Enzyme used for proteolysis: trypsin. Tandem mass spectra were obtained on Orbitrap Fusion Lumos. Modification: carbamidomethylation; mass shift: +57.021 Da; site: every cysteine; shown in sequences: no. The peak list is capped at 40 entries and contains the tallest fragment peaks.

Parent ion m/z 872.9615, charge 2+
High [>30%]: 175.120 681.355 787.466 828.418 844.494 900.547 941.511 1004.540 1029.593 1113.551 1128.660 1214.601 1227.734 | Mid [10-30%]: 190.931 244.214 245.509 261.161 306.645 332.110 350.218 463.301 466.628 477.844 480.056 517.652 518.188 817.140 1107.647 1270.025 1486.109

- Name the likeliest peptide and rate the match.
  SDEWVVELSLLEGLR
Match confidence: confident

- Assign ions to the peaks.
  175.120  y1+
332.110  b3+
518.188  b4+
787.466  y7+
900.547  y8+
1029.593  y9+
1128.660  y10+
1227.734  y11+

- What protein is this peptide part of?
  Alpha-1,4 glucan phosphorylase (EHI_096830, C4LWJ2), residues 541 to 555.